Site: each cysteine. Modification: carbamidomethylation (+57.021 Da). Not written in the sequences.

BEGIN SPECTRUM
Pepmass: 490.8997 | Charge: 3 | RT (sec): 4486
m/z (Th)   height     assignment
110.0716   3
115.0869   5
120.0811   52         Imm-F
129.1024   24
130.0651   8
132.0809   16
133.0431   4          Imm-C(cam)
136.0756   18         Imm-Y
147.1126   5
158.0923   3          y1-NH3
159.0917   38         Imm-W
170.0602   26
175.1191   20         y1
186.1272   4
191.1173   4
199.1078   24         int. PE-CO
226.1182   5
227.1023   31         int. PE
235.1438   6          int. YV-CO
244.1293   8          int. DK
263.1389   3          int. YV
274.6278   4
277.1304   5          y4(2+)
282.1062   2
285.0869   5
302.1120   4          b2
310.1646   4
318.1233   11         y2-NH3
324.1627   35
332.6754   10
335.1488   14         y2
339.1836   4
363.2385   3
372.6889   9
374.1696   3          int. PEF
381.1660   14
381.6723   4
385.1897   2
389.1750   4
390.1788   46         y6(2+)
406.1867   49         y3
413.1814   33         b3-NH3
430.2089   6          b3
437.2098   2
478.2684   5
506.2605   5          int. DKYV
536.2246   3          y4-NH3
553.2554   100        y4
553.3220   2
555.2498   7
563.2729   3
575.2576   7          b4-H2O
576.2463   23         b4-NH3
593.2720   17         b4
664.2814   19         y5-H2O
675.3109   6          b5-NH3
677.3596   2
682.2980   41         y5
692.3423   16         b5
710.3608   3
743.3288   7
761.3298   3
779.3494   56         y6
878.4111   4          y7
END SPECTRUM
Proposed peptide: WDKYVPEFACR
Estimated confidence: 99%
Also possible: none close
PTMs: only the fixed ones
Formula: C68H95N17O18S
Calculated monoisotopic mass: 1469.6762 Da
Precursor mass error: +0.7 ppm
Bond coverage: 9 of 10
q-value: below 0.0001
Protein's organism: Nematostella vectensis
Measured neutral mass: 1469.677 Da

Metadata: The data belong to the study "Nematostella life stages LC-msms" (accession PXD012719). Source organism: Nematostella vectensis. Eggs dejellied with cysteine; lysis in 8 M urea/ammonium bicarbonate, DTT/iodoacetamide, trypsin digestion, C18 StageTip desalting; nanoUHPLC 180-min gradient on 50 cm PepMap C18, Q Exactive Plus, data-dependent top-15 HCD. Digested with trypsin. Fragmented using HCD.